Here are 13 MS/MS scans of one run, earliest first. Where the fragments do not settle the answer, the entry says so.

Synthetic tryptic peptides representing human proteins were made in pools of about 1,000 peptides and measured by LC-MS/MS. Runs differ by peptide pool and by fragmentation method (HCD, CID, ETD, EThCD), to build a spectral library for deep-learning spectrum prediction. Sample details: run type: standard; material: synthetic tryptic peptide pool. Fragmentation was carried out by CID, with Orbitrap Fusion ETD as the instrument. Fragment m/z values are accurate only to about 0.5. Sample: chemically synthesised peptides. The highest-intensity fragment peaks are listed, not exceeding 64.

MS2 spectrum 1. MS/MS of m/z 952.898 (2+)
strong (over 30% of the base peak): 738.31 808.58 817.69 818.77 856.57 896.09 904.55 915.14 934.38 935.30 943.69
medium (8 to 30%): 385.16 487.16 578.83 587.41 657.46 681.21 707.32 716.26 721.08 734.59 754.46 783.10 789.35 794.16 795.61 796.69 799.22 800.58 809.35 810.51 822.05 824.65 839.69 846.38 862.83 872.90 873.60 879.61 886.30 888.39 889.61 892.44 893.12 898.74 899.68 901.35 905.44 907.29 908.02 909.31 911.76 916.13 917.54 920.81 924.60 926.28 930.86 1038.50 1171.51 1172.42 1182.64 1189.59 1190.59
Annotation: y_6 at 738.31; y_7 +Y at 901.35; y_9 +C[Carbamidomethyl]Q at 1189.59; y_13++ at 808.58; y_14++ +C[Carbamidomethyl] at 888.39; b_6 at 716.26; y_4-NH3 at 487.16; y_9-H2O at 1171.51; parent-H2O++ at 943.69; y_9 isotope at 1190.59
Potential peptides:
#1 EC[Carbamidomethyl]PESLC[Carbamidomethyl]QYSFNSQR (fair, 70%)
#2 anything else (speculative, 30%)

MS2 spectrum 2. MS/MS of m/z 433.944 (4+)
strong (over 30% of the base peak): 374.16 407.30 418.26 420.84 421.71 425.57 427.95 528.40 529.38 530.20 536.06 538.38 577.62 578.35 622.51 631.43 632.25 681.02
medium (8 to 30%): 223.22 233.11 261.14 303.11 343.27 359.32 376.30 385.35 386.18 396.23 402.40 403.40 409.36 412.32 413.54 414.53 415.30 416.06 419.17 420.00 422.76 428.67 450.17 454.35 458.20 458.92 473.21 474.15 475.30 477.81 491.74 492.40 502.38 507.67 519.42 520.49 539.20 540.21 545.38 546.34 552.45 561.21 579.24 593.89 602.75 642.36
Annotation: y_2 +QR at 303.11; y_3 +M[Oxidation] at 450.17; b_8++ at 528.40; b_9++ +V at 577.62; b_10++ +E at 642.36; b_2-H2O at 233.11; a_2 at 223.22
Potential peptides:
#1 IHEHC[Carbamidomethyl]QSYVEM[Oxidation]QR (firm, 99%)

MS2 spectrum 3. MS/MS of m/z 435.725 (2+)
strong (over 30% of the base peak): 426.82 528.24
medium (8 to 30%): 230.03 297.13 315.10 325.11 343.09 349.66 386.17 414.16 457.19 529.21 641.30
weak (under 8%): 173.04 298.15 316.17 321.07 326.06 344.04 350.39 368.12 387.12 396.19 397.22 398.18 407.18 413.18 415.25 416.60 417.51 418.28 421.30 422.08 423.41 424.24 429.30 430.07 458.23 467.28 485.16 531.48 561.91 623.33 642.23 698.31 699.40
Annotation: y_4 at 386.17; y_5 +A at 457.19; y_6 +A at 528.24; b_4 at 343.09; b_5 +A at 414.16; b_6 +A at 485.16; y_4-H2O at 368.12; b_4-H2O at 325.11; b_5-H2O at 396.19; a_4 at 315.10; b_3 or y_3 at 230.03; y_8++ or b_8++ at 349.66; y_7 or b_7 at 641.30; parent-H2O++ at 426.82; y_4 isotope at 387.12; b_5-H2O isotope at 397.22; b_5 isotope at 415.25; y_5 isotope at 458.23; y_6 isotope at 529.21
Potential peptides:
#1 GDGIAARGPG (firm, 99%)

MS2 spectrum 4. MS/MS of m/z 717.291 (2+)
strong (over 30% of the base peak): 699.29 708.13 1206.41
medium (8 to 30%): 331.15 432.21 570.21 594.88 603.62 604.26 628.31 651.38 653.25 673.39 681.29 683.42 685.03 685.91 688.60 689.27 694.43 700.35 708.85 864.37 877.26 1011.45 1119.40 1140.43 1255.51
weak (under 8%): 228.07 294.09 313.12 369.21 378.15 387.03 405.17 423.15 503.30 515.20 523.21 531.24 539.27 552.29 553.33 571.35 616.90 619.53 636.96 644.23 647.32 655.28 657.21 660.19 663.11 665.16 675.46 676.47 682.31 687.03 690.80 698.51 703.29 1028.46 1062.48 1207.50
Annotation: y_2 +DC[Carbamidomethyl] at 294.09; y_3 +E at 423.15; y_4 +M[Oxidation] at 570.21; y_7 +GHI at 877.26; y_8++ +Q at 503.30; y_9 +G at 1062.48; y_10 +G at 1119.40; y_11 +S at 1206.41; y_11++ at 603.62; y_12++ +L at 660.19; b_2 +NL at 228.07; b_9 at 864.37; b_10 +M[Oxidation] at 1011.45; b_11 +E at 1140.43; b_12 +D at 1255.51; b_12++ at 628.31; y_3-H2O at 405.17; y_5-H2O at 665.16; y_11-H2O++ at 594.88; y_12-H2O++ at 651.38; b_6-H2O at 539.27; parent-H2O++ at 708.13; y_11 isotope at 1207.50
Potential peptides:
#1 NLSGGQGHIM[Oxidation]EDC[Carbamidomethyl] (firm, 99%)

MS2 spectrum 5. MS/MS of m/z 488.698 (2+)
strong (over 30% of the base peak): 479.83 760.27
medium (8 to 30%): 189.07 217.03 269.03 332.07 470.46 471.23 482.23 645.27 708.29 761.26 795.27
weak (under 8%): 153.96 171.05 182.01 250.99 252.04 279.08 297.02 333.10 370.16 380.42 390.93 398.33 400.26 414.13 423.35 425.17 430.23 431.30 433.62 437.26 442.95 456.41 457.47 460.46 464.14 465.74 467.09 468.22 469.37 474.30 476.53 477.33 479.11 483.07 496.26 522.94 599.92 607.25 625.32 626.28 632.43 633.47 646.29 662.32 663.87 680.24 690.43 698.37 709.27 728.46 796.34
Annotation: y_1 +Y at 182.01; y_2 +D at 297.02; y_3 +K at 425.17; y_4 +G at 482.23; y_5 +Y at 645.27; y_6 +D at 760.27; b_2 +SE at 217.03; b_3 +D at 332.07; b_6 +YGK at 680.24; b_7 +D at 795.27; y_2-H2O at 279.08; a_2 at 189.07; a_4 at 467.09; parent-H2O++ at 479.83; y_4 isotope at 483.07; y_5 isotope at 646.29; y_6 isotope at 761.26; b_7 isotope at 796.34
Potential peptides:
#1 SEDYGKDY (firm, 99%)

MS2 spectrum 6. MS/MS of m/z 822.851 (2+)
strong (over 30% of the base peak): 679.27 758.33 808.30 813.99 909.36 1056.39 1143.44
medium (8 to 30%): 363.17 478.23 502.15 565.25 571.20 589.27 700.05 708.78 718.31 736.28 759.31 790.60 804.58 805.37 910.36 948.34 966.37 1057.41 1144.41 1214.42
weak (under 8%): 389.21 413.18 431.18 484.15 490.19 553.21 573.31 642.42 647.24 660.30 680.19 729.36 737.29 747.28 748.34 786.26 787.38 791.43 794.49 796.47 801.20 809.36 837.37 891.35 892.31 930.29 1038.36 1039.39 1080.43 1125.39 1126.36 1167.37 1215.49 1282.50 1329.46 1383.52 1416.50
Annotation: y_3 +TSR at 363.17; y_4 +D at 478.23; y_5 +S at 565.25; y_6 +N at 679.27; y_7 +E at 808.30; y_8 +T at 909.36; y_9 +F at 1056.39; y_10 +S at 1143.44; y_11 +A at 1214.42; y_12 +D at 1329.46; y_13 +S at 1416.50; y_13++ at 708.78; b_4 at 431.18; b_5 +A at 502.15; b_6 +S at 589.27; b_7 +F at 736.28; b_8 +T at 837.37; b_9 +E at 966.37; b_10 +N at 1080.43; b_11 +S at 1167.37; b_12 +D at 1282.50; b_13 +T at 1383.52; y_8-H2O at 891.35; y_8-NH3 at 892.31; y_9-H2O at 1038.36; y_10-H2O at 1125.39; b_4-H2O at 413.18; b_5-H2O at 484.15; b_6-H2O at 571.20; b_7-H2O at 718.31; b_9-H2O at 948.34; parent-H2O++ at 813.99; y_6 isotope at 680.19; b_7 isotope at 737.29; y_8 isotope at 910.36; y_9 isotope at 1057.41; y_10 isotope at 1144.41; y_11 isotope at 1215.49
Potential peptides:
#1 LDSDASFTENSDTSR (firm, 99%)

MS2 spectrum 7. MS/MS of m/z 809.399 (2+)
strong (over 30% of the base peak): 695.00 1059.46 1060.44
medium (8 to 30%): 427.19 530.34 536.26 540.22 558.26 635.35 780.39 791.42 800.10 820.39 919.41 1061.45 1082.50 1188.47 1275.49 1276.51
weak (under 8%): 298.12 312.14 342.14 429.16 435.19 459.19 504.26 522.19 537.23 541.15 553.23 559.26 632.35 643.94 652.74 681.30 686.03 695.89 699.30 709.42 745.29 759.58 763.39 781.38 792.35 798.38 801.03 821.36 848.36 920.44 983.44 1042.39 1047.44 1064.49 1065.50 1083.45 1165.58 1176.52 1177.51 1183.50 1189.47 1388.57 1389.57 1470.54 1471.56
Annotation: y_3 +C[Carbamidomethyl]QK at 435.19; y_4 +T at 536.26; y_5 +V at 635.35; y_6 +Q at 763.39; y_7 +G at 820.39; y_8 +V at 919.41; y_9 +Q at 1047.44; y_10 +E at 1176.52; y_12++ +LQ at 709.42; b_6 at 699.30; b_7 +V at 798.38; b_9 +GQ at 983.44; b_10 +V at 1082.50; b_11 +T at 1183.50; b_13 +C[Carbamidomethyl]Q at 1471.56; y_6-H2O at 745.29; b_5-H2O at 553.23; b_6-H2O at 681.30; b_7-H2O at 780.39; b_10-H2O at 1064.49; b_11-H2O at 1165.58; parent-H2O++ at 800.10; y_4 isotope at 537.23; y_7 isotope at 821.36; y_8 isotope at 920.44; b_10 isotope at 1083.45; y_10 isotope at 1177.51
Potential peptides:
#1 AQ[Deamidated]LQEQVGQVTC[Carbamidomethyl]QK (good, 90%)
#2 AQLQ[Deamidated]EQVGQVTC[Carbamidomethyl]QK (speculative, 5%)

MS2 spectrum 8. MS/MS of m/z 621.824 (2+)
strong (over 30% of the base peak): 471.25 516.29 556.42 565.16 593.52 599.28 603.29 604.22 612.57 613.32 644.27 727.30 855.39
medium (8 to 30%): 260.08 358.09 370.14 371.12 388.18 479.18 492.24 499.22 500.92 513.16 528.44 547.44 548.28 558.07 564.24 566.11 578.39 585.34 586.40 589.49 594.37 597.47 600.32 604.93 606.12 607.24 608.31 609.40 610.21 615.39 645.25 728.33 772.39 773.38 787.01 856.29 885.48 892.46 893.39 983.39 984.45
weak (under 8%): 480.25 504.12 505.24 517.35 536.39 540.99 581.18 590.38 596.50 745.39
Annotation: y_2 +QL at 260.08; y_3 +Q at 388.18; y_4 +Q at 516.29; y_5 +Q at 644.27; y_6 +Q at 772.39; y_7 +L at 885.48; b_3 +VEE at 358.09; b_4 +L at 471.25; b_5 +Q at 599.28; b_6 +Q at 727.30; b_7 +Q at 855.39; b_8 +Q at 983.39; y_3-H2O at 370.14; y_3-NH3 at 371.12; y_4-NH3 at 499.22; b_5-H2O at 581.18; parent-H2O++ at 612.57; y_4 isotope at 517.35; b_5 isotope at 600.32; y_5 isotope at 645.25; b_6 isotope at 728.33; y_6 isotope at 773.38; b_7 isotope at 856.29; b_8 isotope at 984.45
Potential peptides:
#1 VEELQQQQQL (good, 90%)

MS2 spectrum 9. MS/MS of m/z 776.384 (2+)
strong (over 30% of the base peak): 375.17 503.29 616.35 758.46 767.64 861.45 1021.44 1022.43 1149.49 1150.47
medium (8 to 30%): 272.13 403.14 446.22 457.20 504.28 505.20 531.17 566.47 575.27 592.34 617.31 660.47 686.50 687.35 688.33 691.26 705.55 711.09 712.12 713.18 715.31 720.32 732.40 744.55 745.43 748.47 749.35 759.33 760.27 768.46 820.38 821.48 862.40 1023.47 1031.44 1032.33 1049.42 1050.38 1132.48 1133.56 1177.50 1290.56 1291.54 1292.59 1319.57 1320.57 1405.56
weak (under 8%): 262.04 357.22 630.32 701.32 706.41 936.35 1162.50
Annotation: y_3 +LDK at 375.17; y_4 +A at 446.22; y_5 +G at 503.29; y_6 +L at 616.35; y_7 +A at 687.35; y_9 +SS at 861.45; y_10 +C[Carbamidomethyl] at 1021.44; y_11 +Q at 1149.49; y_11++ at 575.27; y_13 +GL at 1319.57; y_13++ at 660.47; y_14++ +T at 711.09; b_4 at 403.14; b_5 +Q at 531.17; b_6 +C[Carbamidomethyl] at 691.26; b_9 +SSA at 936.35; b_10 +L at 1049.42; b_12 +GA at 1177.50; b_13 +L at 1290.56; b_14 +D at 1405.56; y_3-H2O at 357.22; y_11-NH3 at 1132.48; b_3-H2O at 272.13; b_10-H2O at 1031.44; parent-H2O++ at 767.64; y_5 isotope at 504.28; y_6 isotope at 617.31; y_7 isotope at 688.33; y_9 isotope at 862.40; y_10 isotope at 1022.43; b_10 isotope at 1050.38; y_11-NH3 isotope at 1133.56; y_11 isotope at 1150.47; y_13 isotope at 1320.57
Potential peptides:
#1 MTGLQC[Carbamidomethyl]SSALGALDK (good, 90%)

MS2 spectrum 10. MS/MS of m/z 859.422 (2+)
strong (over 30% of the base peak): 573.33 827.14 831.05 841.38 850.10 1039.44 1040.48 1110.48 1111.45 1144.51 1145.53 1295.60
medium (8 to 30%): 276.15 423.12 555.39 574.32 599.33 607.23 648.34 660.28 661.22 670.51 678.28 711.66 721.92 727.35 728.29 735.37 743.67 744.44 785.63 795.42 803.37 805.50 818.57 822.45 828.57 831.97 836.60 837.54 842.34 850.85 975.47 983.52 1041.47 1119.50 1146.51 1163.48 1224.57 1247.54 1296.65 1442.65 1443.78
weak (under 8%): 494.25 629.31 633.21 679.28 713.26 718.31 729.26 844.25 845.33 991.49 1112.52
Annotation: y_2 +QE at 276.15; y_3 +F at 423.12; y_4 +A at 494.25; y_5 +L at 607.23; y_6 +Q at 735.37; y_8 +QQ at 991.49; y_9 +Q at 1119.50; y_10 +Q at 1247.54; b_5 at 599.33; b_6 +Q at 727.35; b_8 +QQ at 983.52; b_10 +QL at 1224.57; b_11 +A at 1295.60; b_12 +F at 1442.65; y_6-NH3 at 718.31; parent-H2O++ at 850.10; b_11 isotope at 1296.65; b_12 isotope at 1443.78
Potential peptides:
#1 VEELQQQQQLAFQE (firm, 99%)

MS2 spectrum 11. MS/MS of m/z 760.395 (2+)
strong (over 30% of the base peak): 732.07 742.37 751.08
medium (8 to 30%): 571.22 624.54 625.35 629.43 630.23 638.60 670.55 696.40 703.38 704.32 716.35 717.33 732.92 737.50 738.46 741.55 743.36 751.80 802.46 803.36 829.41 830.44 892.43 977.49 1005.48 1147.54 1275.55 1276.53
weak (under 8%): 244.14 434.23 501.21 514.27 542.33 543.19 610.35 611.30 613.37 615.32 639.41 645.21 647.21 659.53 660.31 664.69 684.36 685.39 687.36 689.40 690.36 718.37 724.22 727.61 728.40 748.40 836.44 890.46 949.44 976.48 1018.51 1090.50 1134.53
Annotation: y_6 at 684.36; y_12++ at 703.38; b_4 at 501.21; b_6 +HV at 737.50; b_7 +V at 836.44; a_5 at 610.35; parent-H2O++ at 751.08
Potential peptides:
#1 DQQEHVVPKSQPK (fair, 75%)
#2 SFNMLPSIAVSEPK (speculative, 10%)
#3 anything else (speculative, 15%)

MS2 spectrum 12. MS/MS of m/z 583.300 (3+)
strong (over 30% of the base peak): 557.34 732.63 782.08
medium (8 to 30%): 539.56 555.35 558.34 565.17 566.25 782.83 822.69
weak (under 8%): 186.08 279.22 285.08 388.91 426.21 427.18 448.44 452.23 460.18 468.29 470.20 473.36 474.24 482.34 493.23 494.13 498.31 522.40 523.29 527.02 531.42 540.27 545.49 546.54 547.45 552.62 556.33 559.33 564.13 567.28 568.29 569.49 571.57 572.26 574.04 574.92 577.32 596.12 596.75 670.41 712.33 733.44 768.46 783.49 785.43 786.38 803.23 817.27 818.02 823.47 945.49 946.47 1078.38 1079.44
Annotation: y_4 at 460.18; y_5 +P at 557.34; y_6 +I at 670.41; y_8 +C[Carbamidomethyl]D at 945.49; y_12++ at 732.63; y_13++ +V at 782.08; b_2 +NA at 186.08; b_3 +V at 285.08; b_7 at 803.23; b_8++ +C[Carbamidomethyl] at 482.34; b_9 +D at 1078.38; b_9++ or y_14-H2O+++ at 539.56; y_5 isotope at 558.34; b_9 isotope at 1079.44
Potential peptides:
#1 NAVSHFFC[Carbamidomethyl]DIPSLLK (firm, 99%)

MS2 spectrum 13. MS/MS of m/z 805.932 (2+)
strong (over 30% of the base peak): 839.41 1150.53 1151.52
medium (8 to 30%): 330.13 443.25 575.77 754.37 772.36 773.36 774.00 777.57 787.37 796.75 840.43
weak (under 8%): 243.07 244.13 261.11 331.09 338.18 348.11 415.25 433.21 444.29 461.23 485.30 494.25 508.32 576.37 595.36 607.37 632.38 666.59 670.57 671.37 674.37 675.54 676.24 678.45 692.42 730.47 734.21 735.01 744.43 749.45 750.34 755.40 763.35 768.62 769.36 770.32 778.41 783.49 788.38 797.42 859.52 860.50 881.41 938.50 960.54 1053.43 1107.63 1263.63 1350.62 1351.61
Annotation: y_2 +YR at 338.18; y_4 +GL at 508.32; y_5 +S at 595.36; y_7 +PF at 839.41; y_8 +V at 938.50; y_9 +D at 1053.43; y_10 +P at 1150.53; y_10++ at 575.77; y_11++ +I at 632.38; b_3 +FSL at 348.11; b_4 +I at 461.23; b_7 +PDV at 772.36; b_3-H2O at 330.13; b_4-H2O at 443.25; b_7-H2O at 754.37; a_7 at 744.43; parent-H2O++ at 796.75; b_4-H2O isotope at 444.29; b_7-H2O isotope at 755.40; y_7 isotope at 840.43; y_10 isotope at 1151.52
Potential peptides:
#1 FSLIPDVPFSGLYR (fair, 75%)
#2 anything else (speculative, 25%)